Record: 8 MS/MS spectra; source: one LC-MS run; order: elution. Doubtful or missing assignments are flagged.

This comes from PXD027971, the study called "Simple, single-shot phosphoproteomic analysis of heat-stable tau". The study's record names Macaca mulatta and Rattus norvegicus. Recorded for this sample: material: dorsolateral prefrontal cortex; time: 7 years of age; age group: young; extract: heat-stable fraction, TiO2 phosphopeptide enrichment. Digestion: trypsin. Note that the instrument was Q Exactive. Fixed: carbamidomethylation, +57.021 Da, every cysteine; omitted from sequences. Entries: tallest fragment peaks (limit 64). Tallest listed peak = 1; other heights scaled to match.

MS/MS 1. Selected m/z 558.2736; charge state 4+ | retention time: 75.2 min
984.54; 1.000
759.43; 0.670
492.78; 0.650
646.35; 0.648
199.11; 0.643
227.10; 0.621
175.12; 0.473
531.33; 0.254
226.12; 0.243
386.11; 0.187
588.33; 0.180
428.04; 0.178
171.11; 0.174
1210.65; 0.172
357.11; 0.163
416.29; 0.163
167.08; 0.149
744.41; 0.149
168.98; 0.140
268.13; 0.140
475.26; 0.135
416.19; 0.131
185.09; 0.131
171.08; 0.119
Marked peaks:
| m/z | ion |
|---|---|
| 175.12 | y1 +R |
| 416.29 | y3 +IK |
| 531.33 | y4 +D |
| 646.35 | y5 +D |
| 759.43 | y6 +L |
| 984.54 | y8 +PQ |
| 492.78 | y8²⁺ |
| 1210.65 | y10 +PE |
| 171.08 | b2-H3PO4 |
| 268.13 | b3-H3PO4 |
| 167.08 | PS-H2O internal |
| 185.09 | PS internal |
| 199.11 | PE-CO internal |
| 226.12 | PQ internal |
| 227.10 | PE internal |
Proposed sequence: TS[+79.9663]PLKDNPSPEPQLDDIKR
Match confidence: favoured
Alternative assignments: TSPLKDNPS[+79.9663]PEPQLDDIKR [outside chance]; T[+79.9663]SPLKDNPSPEPQLDDIKR [outside chance]
Localization is not certain.

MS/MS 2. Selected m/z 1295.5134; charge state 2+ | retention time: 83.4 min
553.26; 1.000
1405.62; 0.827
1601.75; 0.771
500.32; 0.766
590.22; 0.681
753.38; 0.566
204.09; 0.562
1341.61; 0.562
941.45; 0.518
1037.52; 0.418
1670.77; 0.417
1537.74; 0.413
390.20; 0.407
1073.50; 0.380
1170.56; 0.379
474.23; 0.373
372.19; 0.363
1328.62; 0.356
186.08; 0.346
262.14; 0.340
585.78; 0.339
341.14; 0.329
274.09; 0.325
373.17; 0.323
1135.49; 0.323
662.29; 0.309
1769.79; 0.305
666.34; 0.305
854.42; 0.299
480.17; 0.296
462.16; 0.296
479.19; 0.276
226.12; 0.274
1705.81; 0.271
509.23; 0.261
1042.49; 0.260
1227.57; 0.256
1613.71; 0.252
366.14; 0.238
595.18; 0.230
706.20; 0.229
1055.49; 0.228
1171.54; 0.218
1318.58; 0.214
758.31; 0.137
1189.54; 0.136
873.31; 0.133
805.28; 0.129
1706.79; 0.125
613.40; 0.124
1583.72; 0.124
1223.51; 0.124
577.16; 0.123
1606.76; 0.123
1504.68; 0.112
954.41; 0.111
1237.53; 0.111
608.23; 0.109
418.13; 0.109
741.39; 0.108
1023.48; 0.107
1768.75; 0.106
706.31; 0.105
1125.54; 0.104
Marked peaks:
| m/z | ion |
|---|---|
| 262.14 | y2 +DK |
| 390.20 | y3 +Q |
| 553.26 | y4 +Y |
| 666.34 | y5 +L |
| 753.38 | y6 +S |
| 854.42 | y7 +T |
| 941.45 | y8 +S |
| 1189.54 | y10 +M[+15.9949]T |
| 1318.58 | y11 +E |
| 1405.62 | y12 +S |
| 1504.68 | y13 +V |
| 1601.75 | y14 +P |
| 1768.75 | y15 +S[+79.9663] |
| 595.18 | b5 |
| 372.19 | y3-H2O |
| 373.17 | y3-NH3 |
| 1125.54 | y10-CH4SO |
| 1341.61 | y12-CH4SO |
| 1537.74 | y14-CH4SO |
| 1583.72 | y14-H2O |
| 1670.77 | y15-H3PO4 |
| 1055.49 | y19-H3PO4²⁺ |
| 577.16 | b5-H2O |
| 706.20 | b6-NH3 |
| 805.28 | b7-NH3 |
| 341.14 | PDQ internal |
Proposed sequence: QSS[+79.9663]PDQVS[+79.9663]PVSEM[+15.9949]TSTSLYQDK
Match confidence: favoured
Alternative assignments: QS[+79.9663]SPDQVS[+79.9663]PVSEM[+15.9949]TSTSLYQDK [outside chance]
Localization is not certain.

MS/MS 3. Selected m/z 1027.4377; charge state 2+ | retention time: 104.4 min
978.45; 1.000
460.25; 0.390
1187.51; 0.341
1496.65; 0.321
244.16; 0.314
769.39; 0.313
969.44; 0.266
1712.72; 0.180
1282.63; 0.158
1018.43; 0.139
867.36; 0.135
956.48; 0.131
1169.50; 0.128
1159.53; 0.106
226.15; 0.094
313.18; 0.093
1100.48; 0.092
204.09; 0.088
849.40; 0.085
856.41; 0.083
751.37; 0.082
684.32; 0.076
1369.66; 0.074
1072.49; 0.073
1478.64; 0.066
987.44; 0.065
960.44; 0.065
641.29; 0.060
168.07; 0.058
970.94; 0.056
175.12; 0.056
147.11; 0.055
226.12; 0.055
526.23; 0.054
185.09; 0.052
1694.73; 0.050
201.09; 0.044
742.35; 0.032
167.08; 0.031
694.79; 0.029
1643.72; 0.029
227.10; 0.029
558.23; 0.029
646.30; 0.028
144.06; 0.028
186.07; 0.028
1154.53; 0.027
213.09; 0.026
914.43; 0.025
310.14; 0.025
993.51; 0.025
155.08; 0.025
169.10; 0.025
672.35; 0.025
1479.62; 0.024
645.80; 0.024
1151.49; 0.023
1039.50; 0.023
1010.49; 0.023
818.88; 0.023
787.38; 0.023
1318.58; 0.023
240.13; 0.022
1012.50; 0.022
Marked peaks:
| m/z | ion |
|---|---|
| 147.11 | y1 +K |
| 244.16 | y2 +P |
| 558.23 | y4 +FS[+79.9663] |
| 867.36 | y7 +PPD |
| 1100.48 | b9 |
| 1187.51 | b10 +S |
| 1496.65 | b13 +PPD |
| 1643.72 | b14 +F |
| 226.15 | y2-H2O |
| 313.18 | y3-H3PO4 |
| 460.25 | y4-H3PO4 |
| 769.39 | y7-H3PO4 |
| 856.41 | y8-H3PO4 |
| 849.40 | y15-H3PO4²⁺ |
| 1169.50 | b10-H2O |
| 1478.64 | b13-H2O |
| 1479.62 | b13-NH3 |
| 1712.72 | b15-H3PO4 |
| 1072.49 | a9 |
| 1159.53 | a10 |
| 978.45 | parent-H3PO4²⁺ |
| 1018.43 | parent-H2O²⁺ |
| 167.08 | SP-H2O internal |
| 185.09 | SP internal |
| 213.09 | PD internal |
| 310.14 | PPD internal |
Proposed sequence: EECPRPMSISPPDFS[+79.9663]PK
Match confidence: secure
Calculated monoisotopic mass: 2052.8686 Da

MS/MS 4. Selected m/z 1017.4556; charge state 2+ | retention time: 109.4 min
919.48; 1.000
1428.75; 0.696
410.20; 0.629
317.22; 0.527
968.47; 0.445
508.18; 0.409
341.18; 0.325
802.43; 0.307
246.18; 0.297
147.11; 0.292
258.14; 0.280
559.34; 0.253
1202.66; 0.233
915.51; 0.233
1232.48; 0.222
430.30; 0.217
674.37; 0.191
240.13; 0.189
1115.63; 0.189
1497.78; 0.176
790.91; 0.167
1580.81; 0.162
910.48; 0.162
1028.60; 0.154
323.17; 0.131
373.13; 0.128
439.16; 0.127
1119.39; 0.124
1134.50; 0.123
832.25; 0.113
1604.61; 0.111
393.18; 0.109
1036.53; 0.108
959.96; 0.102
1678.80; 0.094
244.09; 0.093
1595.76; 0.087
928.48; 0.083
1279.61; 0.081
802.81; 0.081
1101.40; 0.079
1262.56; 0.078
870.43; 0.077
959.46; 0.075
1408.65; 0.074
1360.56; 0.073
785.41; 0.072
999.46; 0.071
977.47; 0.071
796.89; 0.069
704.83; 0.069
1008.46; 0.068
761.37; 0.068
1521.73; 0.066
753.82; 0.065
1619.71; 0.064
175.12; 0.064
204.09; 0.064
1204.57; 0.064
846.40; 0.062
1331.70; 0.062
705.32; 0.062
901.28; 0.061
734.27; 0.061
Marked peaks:
| m/z | ion |
|---|---|
| 147.11 | y1 +K |
| 246.18 | y2 +V |
| 317.22 | y3 +A |
| 430.30 | y4 +I |
| 559.34 | y5 +E |
| 674.37 | y6 +D |
| 802.43 | y7 +Q |
| 915.51 | y8 +I |
| 1028.60 | y9 +L |
| 1115.63 | y10 +S |
| 1202.66 | y11 +S |
| 1331.70 | y12 +E |
| 1428.75 | y13 +P |
| 1595.76 | y14 +S[+79.9663] |
| 258.14 | b2 +KE |
| 439.16 | b3 +T[+79.9663] |
| 832.25 | b6 +S[+79.9663]PE |
| 1119.39 | b9 +SSL |
| 1232.48 | b10 +I |
| 1604.61 | b13 +QDE |
| 802.81 | b13²⁺ |
| 785.41 | y7-NH3 |
| 1497.78 | y14-H3PO4 |
| 1678.80 | y15-H3PO4 |
| 240.13 | b2-H2O |
| 341.18 | b3-H3PO4 |
| 508.18 | b4-H3PO4 |
| 734.27 | b6-H3PO4 |
| 901.28 | b7-H2O |
| 1101.40 | b9-H2O |
| 1134.50 | b10-H3PO4 |
| 1262.56 | b11-H3PO4 |
| 753.82 | b13-H3PO4²⁺ |
| 1619.71 | b14-H3PO4 |
| 968.47 | parent-H3PO4²⁺ |
| 1008.46 | parent-H2O²⁺ |
| 244.09 | QD internal |
| 373.13 | QDE internal |
Proposed sequence: KET[+79.9663]S[+79.9663]PESSLIQDEIAVK
Match confidence: secure
Calculated monoisotopic mass: 2032.9007 Da

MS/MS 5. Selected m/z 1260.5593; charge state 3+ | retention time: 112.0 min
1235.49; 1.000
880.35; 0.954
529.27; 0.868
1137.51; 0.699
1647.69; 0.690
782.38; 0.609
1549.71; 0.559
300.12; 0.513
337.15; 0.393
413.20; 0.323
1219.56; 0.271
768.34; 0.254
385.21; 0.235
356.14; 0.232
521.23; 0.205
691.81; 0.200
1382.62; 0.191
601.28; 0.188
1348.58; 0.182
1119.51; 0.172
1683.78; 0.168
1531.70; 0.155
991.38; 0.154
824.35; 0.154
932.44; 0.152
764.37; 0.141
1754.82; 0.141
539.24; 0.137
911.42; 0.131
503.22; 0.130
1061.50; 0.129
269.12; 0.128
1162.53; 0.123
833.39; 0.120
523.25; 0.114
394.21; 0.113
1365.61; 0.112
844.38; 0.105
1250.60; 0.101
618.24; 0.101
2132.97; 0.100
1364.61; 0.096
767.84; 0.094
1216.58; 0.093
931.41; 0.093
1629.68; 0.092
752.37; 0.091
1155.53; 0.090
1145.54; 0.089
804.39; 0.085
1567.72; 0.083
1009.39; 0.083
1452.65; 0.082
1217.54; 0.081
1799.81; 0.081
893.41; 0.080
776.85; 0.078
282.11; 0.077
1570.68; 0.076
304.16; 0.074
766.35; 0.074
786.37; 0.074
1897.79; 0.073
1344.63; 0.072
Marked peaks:
| m/z | ion |
|---|---|
| 304.16 | y2 +ER |
| 529.27 | y4 +PQ |
| 880.35 | y7 +PSS[+79.9663] |
| 1009.39 | y8 +E |
| 1235.49 | y10 +PE |
| 618.24 | y10²⁺ |
| 1348.58 | y11 +L |
| 1647.69 | y14 +PSD |
| 824.35 | y14²⁺ |
| 1897.79 | y16 +SY |
| 1217.54 | y33³⁺ |
| 539.24 | b5 |
| 804.39 | b8 +PPA |
| 932.44 | b9 +Q |
| 1061.50 | b10 +E |
| 1162.53 | b11 +T |
| 1219.56 | b12 +G |
| 1382.62 | b13 +Y |
| 1570.68 | b15 +ST |
| 1683.78 | b16 +L |
| 1754.82 | b17 +A |
| 2132.97 | b20 +QSY |
| 782.38 | y7-H3PO4 |
| 911.42 | y8-H3PO4 |
| 991.38 | y8-H2O |
| 1137.51 | y10-H3PO4 |
| 1250.60 | y11-H3PO4 |
| 1549.71 | y14-H3PO4 |
| 1629.68 | y14-H2O |
| 1799.81 | y16-H3PO4 |
| 337.15 | b3-H2O |
| 521.23 | b5-H2O |
| 786.37 | b8-H2O |
| 1364.61 | b13-H2O |
| 282.11 | PSD-H2O internal |
| 300.12 | PSD internal |
| 356.14 | PEE internal |
| 394.21 | PPAQ internal |
| 413.20 | PSDL internal |
| 523.25 | PPAQE internal |
| 1365.61 | b13-H2O isotope |
Proposed sequence: EPQPSPPAQETGYSTLAQSYPSDLPEEPSS[+79.9663]PQER
Match confidence: favoured
Alternative assignments: EPQPSPPAQETGYSTLAQSYPSDLPEEPS[+79.9663]SPQER [outside chance]
Localization is not certain.

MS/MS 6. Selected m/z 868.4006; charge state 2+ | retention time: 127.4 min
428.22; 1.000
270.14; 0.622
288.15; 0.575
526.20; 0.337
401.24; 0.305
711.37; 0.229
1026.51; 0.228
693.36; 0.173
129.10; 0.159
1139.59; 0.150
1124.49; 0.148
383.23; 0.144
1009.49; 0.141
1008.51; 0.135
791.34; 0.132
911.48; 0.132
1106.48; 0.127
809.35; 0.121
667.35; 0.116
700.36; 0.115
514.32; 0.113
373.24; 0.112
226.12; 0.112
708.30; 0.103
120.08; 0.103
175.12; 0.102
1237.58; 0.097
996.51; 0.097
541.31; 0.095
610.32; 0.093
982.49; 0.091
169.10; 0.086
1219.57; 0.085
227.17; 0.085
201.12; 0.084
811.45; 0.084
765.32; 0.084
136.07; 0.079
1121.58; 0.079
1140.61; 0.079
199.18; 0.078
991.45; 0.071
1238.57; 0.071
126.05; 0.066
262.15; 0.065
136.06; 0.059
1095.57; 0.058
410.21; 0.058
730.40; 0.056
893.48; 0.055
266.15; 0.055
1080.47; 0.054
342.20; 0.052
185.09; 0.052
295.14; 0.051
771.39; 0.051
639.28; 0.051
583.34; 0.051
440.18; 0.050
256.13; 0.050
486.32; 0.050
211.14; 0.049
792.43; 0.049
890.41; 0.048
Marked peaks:
| m/z | ion |
|---|---|
| 175.12 | y1 +R |
| 262.15 | y2 +S |
| 526.20 | y4 +PS[+79.9663] |
| 639.28 | y5 +I |
| 288.15 | b3 +SSL |
| 401.24 | b4 +L |
| 514.32 | b5 +L |
| 730.40 | b7 +DT |
| 428.22 | y4-H3PO4 |
| 541.31 | y5-H3PO4 |
| 708.30 | y6-H3PO4 |
| 809.35 | y7-H3PO4 |
| 1124.49 | y10-H3PO4 |
| 1237.58 | y11-H3PO4 |
| 270.14 | b3-H2O |
| 383.23 | b4-H2O |
| 811.45 | b8-H2O |
| 373.24 | a4 |
| 486.32 | a5 |
| 199.18 | LL-CO internal |
| 201.12 | SL internal |
| 211.14 | IP internal |
| 227.17 | LL internal |
| 342.20 | LLD internal |
Proposed sequence: SSLLLDTVTS[+79.9663]IPS[+79.9663]SR
Match confidence: favoured
Alternative assignments: SSLLLDTVTS[+79.9663]IPSS[+79.9663]R [outside chance]; SSLLLDTVT[+79.9663]SIPS[+79.9663]SR [outside chance]
Localization is not certain.

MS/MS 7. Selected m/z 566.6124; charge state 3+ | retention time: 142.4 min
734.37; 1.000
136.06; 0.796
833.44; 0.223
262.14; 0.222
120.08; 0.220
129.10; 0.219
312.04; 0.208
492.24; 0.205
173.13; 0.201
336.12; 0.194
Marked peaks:
| m/z | ion |
|---|---|
| 262.14 | y2 +DK |
| 492.24 | y4 +VM |
| 734.37 | y6 +LE |
| 833.44 | y7 +V |
| 129.10 | y1-H2O |
Proposed sequence: KNS[+79.9663]LDQVVLEVMDK
Match confidence: probable
Calculated monoisotopic mass: 1696.8107 Da

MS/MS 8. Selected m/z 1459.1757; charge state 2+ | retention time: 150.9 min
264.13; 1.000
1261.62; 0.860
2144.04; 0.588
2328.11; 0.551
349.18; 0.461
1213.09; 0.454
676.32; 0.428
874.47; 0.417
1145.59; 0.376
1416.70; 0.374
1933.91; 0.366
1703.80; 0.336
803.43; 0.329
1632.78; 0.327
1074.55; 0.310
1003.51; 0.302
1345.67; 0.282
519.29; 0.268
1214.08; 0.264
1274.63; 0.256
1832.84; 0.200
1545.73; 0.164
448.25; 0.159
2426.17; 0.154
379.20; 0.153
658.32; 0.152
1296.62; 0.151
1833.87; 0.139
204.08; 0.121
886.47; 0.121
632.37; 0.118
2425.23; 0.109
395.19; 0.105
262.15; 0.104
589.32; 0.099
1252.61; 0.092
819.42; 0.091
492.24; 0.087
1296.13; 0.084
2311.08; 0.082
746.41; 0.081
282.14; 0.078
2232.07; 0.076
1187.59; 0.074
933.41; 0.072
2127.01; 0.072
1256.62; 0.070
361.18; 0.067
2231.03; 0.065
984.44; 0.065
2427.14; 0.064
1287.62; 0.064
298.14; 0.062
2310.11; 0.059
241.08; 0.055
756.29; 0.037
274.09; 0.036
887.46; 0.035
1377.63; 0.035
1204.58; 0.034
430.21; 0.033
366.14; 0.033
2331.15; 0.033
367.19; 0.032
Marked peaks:
| m/z | ion |
|---|---|
| 262.15 | y2 +SR |
| 349.18 | y3 +S |
| 448.25 | y4 +V |
| 519.29 | y5 +A |
| 632.37 | y6 +L |
| 746.41 | y7 +N |
| 803.43 | y8 +G |
| 874.47 | y9 +A |
| 1003.51 | y10 +E |
| 1074.55 | y11 +A |
| 1145.59 | y12 +A |
| 1274.63 | y13 +E |
| 1345.67 | y14 +A |
| 1416.70 | y15 +A |
| 1545.73 | y16 +E |
| 1632.78 | y17 +S |
| 1703.80 | y18 +A |
| 1832.84 | y19 +E |
| 1933.91 | y20 +T |
| 2144.04 | y22 +PI |
| 2328.11 | y24 +PS |
| 1213.09 | y25²⁺ +P |
| 1261.62 | y26²⁺ +P |
| 984.44 | b9 |
| 1256.62 | y13-H2O |
| 2127.01 | y22-NH3 |
| 2310.11 | y24-H2O |
| 2311.08 | y24-NH3 |
| 1204.58 | y25-NH3²⁺ |
| 1252.61 | y26-H2O²⁺ |
| 1296.13 | y27-H3PO4²⁺ |
| 298.14 | b3-H3PO4 |
| 395.19 | b4-H3PO4 |
| 492.24 | b5-H3PO4 |
| 676.32 | b7-H3PO4 |
| 756.29 | b7-H2O |
| 886.47 | b9-H3PO4 |
| 1187.59 | b12-H3PO4 |
| 264.13 | PPS-H2O internal |
| 282.14 | PPS internal |
| 379.20 | PPPS internal |
| 1296.62 | y27-H3PO4²⁺ isotope |
Proposed sequence: LDS[+79.9663]PPPSPITEASEAAEAAEAGNLAVSSR
Match confidence: secure
Calculated monoisotopic mass: 2916.3390 Da